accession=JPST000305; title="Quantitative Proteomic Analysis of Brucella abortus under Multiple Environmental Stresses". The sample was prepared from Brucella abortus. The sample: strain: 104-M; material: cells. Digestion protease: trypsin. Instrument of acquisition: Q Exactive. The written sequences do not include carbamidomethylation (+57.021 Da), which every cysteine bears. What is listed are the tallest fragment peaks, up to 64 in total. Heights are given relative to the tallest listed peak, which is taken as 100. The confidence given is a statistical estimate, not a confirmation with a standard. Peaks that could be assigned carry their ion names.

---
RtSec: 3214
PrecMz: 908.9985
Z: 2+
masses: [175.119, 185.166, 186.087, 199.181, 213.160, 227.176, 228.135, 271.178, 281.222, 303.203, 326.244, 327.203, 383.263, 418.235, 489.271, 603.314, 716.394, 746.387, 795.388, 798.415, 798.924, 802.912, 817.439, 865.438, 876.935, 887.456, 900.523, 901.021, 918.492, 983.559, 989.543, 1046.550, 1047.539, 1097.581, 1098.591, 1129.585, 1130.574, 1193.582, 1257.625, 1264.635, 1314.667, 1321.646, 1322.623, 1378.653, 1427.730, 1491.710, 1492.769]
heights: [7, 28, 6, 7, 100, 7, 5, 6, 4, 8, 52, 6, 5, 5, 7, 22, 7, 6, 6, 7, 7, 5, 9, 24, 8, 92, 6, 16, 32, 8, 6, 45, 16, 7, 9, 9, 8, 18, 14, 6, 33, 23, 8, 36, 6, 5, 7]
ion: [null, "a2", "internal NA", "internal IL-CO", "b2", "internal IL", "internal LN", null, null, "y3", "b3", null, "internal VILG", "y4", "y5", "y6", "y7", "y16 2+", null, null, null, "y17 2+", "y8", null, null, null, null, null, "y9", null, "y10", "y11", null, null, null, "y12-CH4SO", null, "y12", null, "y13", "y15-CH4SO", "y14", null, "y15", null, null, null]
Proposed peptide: LVILGGAM[+15.9949]GATTLNADGVK - 99%
Chemical formula: C78H137N21O26S; Calculated mass: 1815.9764 Da; Error: +3.3 ppm; Cleavages seen: 15 of 18; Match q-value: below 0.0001; Protein's organism: Brucella abortus